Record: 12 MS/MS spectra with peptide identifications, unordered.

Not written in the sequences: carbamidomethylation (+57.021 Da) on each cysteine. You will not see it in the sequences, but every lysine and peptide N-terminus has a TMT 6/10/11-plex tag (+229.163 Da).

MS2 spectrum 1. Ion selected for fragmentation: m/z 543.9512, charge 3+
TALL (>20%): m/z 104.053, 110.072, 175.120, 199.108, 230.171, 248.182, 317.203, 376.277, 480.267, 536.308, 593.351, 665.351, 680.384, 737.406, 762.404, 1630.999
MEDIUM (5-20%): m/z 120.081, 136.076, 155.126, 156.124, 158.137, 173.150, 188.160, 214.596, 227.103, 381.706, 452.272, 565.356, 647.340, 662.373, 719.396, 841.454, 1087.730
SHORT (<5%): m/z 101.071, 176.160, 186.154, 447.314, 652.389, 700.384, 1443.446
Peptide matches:
  SYLSGMPECK [99%]
Chemical formula: C65[13C]8H118N14[15N]2O21S2; Share of listed intensity explained: 77%
Marked peaks:
230.171: cleaved tag
737.406: b5
536.308: y2
376.277: y1
480.267: b2
665.351: y3
680.384: b4
762.404: y4
199.108: int PE-CO
593.351: b3
104.053: imm. M
317.203: b1
227.103: int PE
662.373: b4-H2O
719.396: b5-H2O
136.076: imm. Y
381.706: y4^2
452.272: a2
647.340: y3-H2O
565.356: a3
652.389: a4

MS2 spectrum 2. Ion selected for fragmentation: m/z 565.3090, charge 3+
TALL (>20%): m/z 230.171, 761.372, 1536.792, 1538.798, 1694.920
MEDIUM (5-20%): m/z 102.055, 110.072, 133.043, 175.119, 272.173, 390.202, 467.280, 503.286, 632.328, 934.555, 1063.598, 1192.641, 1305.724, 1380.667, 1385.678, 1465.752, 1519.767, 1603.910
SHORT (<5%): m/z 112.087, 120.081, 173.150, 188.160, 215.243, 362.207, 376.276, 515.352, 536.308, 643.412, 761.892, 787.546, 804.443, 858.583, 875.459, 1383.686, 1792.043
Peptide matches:
  CIEELCQKR [99%]
Chemical formula: C65[13C]8H126N18[15N]2O21S2; Share of listed intensity explained: 33%
Marked peaks:
230.171: cleaved tag
761.372: b4
175.119: y1
632.328: b3
390.202: b1
503.286: b2
133.043: imm. C(cam)
102.055: imm. E
467.280: y5^2
362.207: a1
112.087: imm. R-NH3
515.352: y2-NH3
643.412: y3-NH3

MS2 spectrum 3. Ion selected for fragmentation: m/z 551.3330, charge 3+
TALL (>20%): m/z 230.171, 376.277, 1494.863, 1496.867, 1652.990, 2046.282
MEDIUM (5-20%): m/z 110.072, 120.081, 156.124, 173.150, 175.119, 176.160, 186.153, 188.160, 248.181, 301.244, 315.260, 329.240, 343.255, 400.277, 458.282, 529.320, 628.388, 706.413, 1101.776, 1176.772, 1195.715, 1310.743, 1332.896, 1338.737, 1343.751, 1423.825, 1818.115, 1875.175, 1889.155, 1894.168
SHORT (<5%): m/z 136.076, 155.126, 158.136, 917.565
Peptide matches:
  IDMKGCIK [90%]
Chemical formula: C64[13C]12H133N14[15N]3O18S2; Share of listed intensity explained: 27%
Marked peaks:
230.171: cleaved tag
376.277: y1
458.282: b2
343.255: b1
706.413: y4
315.260: a1

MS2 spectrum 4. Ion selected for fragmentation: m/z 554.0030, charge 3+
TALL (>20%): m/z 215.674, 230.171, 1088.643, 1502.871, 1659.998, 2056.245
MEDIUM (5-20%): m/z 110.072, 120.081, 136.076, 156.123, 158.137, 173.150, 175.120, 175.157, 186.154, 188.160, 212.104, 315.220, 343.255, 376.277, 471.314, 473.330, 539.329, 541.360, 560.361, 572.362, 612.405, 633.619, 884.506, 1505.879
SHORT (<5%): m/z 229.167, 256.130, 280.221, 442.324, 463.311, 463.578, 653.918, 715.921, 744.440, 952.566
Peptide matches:
  LQTPNTFPKR [99%]
Chemical formula: C70[13C]8H128N18[15N]2O19; Share of listed intensity explained: 55%
Marked peaks:
230.171: cleaved tag
1659.998: precursor
1088.643: y7
175.120: y1
120.081: imm. F
572.362: b3
612.405: y3-NH3
471.314: b2
343.255: b1
884.506: b6
315.220: y3^2

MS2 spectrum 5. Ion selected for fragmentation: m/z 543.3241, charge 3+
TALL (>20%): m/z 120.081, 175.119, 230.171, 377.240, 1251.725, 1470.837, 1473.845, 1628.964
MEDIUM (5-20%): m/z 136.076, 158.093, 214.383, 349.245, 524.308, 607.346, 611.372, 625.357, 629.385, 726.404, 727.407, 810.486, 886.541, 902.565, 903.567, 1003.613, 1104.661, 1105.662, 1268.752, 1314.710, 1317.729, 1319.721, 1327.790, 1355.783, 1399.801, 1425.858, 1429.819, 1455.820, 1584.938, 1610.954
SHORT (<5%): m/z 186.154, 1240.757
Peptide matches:
  FFTTPSKSVR [99%]
Chemical formula: C70[13C]8H124N16[15N]2O19; Share of listed intensity explained: 42%
Marked peaks:
230.171: cleaved tag
175.119: y1
120.081: imm. F
1251.725: y9
377.240: b1
524.308: b2
607.346: b3-H2O
349.245: a1
625.357: b3
1105.662: y8+i
1003.613: y7
902.565: y6
1104.661: y8
158.093: y1-NH3
726.404: b4
629.385: int PSKS

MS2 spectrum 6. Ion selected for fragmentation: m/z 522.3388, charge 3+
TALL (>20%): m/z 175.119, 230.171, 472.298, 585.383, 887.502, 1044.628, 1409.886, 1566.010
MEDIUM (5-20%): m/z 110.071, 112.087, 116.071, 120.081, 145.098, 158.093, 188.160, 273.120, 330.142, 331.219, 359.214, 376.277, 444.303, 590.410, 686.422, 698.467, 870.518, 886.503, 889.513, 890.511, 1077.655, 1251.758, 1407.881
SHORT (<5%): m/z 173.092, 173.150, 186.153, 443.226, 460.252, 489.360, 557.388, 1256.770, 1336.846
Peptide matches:
  TKTWTLK [90%]
Chemical formula: C65[13C]12H128N13[15N]3O17; Share of listed intensity explained: 16%
Marked peaks:
230.171: cleaved tag
376.277: y1
331.219: b1
590.410: y3
489.360: y2

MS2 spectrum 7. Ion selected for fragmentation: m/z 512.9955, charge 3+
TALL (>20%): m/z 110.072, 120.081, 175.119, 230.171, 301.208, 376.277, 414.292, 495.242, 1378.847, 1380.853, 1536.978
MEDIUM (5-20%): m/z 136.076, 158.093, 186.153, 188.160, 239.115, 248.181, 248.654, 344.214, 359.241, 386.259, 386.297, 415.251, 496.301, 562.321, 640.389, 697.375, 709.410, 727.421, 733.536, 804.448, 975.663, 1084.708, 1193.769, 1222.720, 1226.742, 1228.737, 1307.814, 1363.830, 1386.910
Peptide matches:
  NAFLEKK [98%]
Chemical formula: C63[13C]12H124N13[15N]3O17; Share of listed intensity explained: 40%
Marked peaks:
230.171: cleaved tag
1536.978: precursor
120.081: imm. F
376.277: y1
344.214: b1
562.321: b3
733.536: y2
415.251: b2
1193.769: y6
975.663: y4
804.448: b5

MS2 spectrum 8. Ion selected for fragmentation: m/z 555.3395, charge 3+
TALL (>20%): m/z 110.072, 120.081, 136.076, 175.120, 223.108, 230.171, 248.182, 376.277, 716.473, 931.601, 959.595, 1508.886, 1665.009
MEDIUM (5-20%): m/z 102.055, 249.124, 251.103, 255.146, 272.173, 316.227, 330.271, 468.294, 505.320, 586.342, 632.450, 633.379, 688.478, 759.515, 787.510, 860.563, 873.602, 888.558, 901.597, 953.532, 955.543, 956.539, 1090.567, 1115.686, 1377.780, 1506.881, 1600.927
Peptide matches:
  KEALMQEK [90%]
Chemical formula: C65[13C]12H133N14[15N]3O20S; Share of listed intensity explained: 29%
Marked peaks:
230.171: cleaved tag
376.277: y1
716.473: b2
787.510: b3
102.055: imm. E
759.515: a3
505.320: y2
688.478: a2
633.379: y3

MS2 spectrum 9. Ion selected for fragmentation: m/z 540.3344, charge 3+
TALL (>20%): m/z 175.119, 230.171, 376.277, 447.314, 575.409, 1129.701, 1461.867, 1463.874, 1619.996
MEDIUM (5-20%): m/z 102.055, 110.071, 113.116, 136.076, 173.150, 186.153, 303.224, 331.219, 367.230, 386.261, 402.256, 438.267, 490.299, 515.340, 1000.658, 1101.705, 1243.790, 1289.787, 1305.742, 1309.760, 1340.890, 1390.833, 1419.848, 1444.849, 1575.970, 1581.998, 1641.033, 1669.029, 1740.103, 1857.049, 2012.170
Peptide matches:
  TALQKEITTR [99%]
Chemical formula: C65[13C]8H129N17[15N]2O21; Share of listed intensity explained: 31%
Marked peaks:
230.171: cleaved tag
1129.701: b6
175.119: y1
331.219: b1
1000.658: b5
402.256: b2
303.224: a1
515.340: b3
490.299: y4
1101.705: a6
102.055: imm. E

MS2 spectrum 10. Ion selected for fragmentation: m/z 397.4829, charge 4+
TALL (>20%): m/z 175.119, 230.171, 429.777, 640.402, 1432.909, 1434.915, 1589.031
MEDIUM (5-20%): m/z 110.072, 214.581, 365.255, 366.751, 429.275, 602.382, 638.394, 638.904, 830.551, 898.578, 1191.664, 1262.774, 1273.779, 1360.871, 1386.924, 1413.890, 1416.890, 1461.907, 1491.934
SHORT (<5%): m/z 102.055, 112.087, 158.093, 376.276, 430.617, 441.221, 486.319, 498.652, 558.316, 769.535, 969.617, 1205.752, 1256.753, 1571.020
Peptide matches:
  M(ox)VKEALHER [90%]
Chemical formula: C63[13C]8H121N17[15N]2O19S; Share of listed intensity explained: 16%
Marked peaks:
230.171: cleaved tag
175.119: y1
898.578: b4-CH4SO
110.072: imm. H
441.221: y3
969.617: b5-CH4SO
158.093: y1-NH3
769.535: b3-CH4SO
102.055: imm. E
112.087: imm. R-NH3

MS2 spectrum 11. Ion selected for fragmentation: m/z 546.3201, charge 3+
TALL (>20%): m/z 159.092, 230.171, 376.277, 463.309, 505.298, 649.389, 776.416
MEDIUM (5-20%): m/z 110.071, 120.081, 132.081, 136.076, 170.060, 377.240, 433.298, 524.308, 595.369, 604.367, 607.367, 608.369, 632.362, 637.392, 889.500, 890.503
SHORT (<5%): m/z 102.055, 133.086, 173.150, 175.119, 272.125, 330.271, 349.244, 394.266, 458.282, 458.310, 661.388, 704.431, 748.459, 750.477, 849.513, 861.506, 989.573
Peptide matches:
  FQVGDLVWSK [99%]
Chemical formula: C72[13C]8H123N15[15N]2O19; Share of listed intensity explained: 77%
Marked peaks:
776.416: b5
463.309: y2
649.389: y3
159.092: imm. W
230.171: cleaved tag
376.277: y1
505.298: b2
377.240: b1
632.362: y3-NH3
604.367: b3
120.081: imm. F
889.500: b6
661.388: b4
861.506: a6
349.244: a1
748.459: y4
272.125: int VGD

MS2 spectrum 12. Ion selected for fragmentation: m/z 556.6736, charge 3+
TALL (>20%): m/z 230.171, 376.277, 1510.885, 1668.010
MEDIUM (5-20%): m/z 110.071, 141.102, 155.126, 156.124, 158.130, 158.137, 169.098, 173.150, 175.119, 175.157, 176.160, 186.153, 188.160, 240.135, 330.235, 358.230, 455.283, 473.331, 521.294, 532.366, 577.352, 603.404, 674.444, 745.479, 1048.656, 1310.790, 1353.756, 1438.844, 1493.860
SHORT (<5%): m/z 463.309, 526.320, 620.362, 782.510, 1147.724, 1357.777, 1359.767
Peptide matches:
  QYVNKNSK [99%]
Chemical formula: C66[13C]12H129N16[15N]3O20; Share of listed intensity explained: 46%
Marked peaks:
230.171: cleaved tag
1668.010: precursor
376.277: y1
358.230: b1
1310.790: y7
521.294: b2
1048.656: y5
330.235: a1
577.352: y3
463.309: y2
1147.724: y6
620.362: b3

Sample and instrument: Species of origin: Homo sapiens. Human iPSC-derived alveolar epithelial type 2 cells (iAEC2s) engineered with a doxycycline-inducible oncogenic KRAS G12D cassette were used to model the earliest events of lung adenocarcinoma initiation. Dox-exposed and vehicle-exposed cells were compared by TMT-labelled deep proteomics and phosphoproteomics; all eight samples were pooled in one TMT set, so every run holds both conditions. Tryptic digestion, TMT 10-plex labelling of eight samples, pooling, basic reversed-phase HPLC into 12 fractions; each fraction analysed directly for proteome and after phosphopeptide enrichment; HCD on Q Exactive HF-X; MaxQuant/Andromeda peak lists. Proteolytic enzyme: trypsin. Acquisition instrument: Q Exactive HF-X. Note that fragments of known charge are reported as if singly charged.